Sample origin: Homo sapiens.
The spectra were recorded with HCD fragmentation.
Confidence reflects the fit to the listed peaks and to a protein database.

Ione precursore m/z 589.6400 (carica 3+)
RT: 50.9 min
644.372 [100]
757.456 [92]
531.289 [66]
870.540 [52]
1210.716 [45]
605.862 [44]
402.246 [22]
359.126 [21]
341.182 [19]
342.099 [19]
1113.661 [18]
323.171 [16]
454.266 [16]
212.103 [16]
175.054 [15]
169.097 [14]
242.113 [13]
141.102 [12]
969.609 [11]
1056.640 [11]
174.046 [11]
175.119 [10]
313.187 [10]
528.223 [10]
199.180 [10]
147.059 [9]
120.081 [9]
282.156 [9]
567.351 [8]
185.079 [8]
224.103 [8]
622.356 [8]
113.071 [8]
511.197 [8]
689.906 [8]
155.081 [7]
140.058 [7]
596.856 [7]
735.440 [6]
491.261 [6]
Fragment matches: 644.372 = y5, 757.456 = y6, 531.289 = y4, 870.540 = y7, 1210.716 = y11, 605.862 = y11++, 402.246 = y3, 341.182 = internal PGSV, 1113.661 = y10, 323.171 = internal PAPG, 454.266 = internal PGSVI, 212.103 = internal NP, 169.097 = internal PA, 242.113 = internal PGS, 141.102 = internal PA-CO, 969.609 = y8, 1056.640 = y9, 175.119 = y1, 567.351 = internal PGSVIL, 224.103 = internal PGS-H2O, 689.906 = y13++, 155.081 = internal PG, 596.856 = y11-H2O++
Rank 1: [+43.0058]-C[+57.0215]ANPAPGSVILLENLR (probable)
Chemical formula: C75H127N23O24S; Error: -9.2 ppm; Species: Homo sapiens